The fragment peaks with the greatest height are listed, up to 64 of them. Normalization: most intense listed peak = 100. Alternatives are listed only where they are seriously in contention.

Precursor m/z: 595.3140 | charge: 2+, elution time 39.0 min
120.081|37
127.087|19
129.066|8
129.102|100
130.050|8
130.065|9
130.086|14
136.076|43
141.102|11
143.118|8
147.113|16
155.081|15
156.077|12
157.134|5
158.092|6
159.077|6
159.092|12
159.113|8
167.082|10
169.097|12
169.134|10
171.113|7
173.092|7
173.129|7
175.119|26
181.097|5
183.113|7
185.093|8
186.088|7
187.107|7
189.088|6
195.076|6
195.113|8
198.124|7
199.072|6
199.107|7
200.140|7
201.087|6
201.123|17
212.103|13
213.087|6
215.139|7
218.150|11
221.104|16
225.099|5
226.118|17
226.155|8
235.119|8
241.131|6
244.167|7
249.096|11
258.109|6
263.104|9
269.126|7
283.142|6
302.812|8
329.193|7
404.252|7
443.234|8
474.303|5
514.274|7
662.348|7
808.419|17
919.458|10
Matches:
- VGPQGAEFSVAK 85%
- none of these 15%
Modifications: none
Precursor mass error: -0.4 ppm
Intensity explained: 35%
Backbone bonds with an ion: 4 of 11
Observed mass: 1188.613 Da
Cleavage: one end was not made by the enzyme
Order not shown by the fragments: V1-Q4, G5-F8, S9-V10
Matched peaks: y(1) +K at 147.113; y(2) +A at 218.150; y(4) +SV at 404.252; y(8) at 808.419; y(1)-NH3 at 130.086; y(2)-H2O at 200.140; y(2)-NH3 at 201.123; y(6)-H2O at 662.348; y(9)-NH3 at 919.458; a(2) at 129.102; a(3) at 226.155; int GAE at 258.109; int GPQ at 283.142; Imm-F at 120.081

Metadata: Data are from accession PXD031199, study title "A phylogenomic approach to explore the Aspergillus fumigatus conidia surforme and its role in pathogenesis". Sample conditions: material: conidial surface peptides (trypsin shaving); medium: potato dextrose agar. The sample was digested using trypsin. Mass spectrometer used: Q Exactive HF.